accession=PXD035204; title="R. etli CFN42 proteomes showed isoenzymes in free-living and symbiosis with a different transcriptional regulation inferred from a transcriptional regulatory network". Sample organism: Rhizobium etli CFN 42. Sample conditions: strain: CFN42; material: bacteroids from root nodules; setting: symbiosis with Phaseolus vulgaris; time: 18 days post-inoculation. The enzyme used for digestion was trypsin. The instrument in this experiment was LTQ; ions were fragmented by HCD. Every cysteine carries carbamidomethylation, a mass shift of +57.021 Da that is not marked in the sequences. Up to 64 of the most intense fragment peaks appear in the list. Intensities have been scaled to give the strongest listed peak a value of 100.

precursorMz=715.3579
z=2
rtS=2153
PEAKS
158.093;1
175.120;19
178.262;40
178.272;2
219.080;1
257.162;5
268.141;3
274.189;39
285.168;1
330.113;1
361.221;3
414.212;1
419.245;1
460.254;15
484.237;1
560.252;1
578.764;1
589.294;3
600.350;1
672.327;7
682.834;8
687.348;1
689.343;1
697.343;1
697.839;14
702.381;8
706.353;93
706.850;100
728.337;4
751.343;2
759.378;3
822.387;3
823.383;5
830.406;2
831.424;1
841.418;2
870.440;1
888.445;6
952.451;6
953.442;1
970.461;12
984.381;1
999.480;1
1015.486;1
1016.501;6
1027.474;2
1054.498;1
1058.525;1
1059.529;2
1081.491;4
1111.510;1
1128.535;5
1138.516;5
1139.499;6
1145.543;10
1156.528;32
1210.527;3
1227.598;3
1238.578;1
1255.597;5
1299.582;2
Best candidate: QREQGEIEGEVR, 99%
Mods: none | Elemental formula: C57H96N20O23 | Calculated mass: 1428.6957 Da | Precursor mass error: +3.9 ppm | Bonds covered: 9 of 11 | Taxon: Rhizobium etli
Annotated peaks: y1-17 (158.093), y1 (175.120), y2-17 (257.162), b2-17 (268.141), y2 (274.189), b2 (285.168), b3 (414.212), y4 (460.254), b10^2 (578.764), y5 (589.294), y6 (702.381), p-18^2 (706.353), p-17^2 (706.850), b6 (728.337), y7 (831.424), b7 (841.418), y8-18 (870.440), y8 (888.445), b8-18 (952.451), b8-17 (953.442), b8 (970.461), y9-17 (999.480), y9 (1016.501), a10 (1128.535), b10-18 (1138.516), b10-17 (1139.499), y10 (1145.543), b10 (1156.528), a11 (1227.598), b11-17 (1238.578), b11 (1255.597)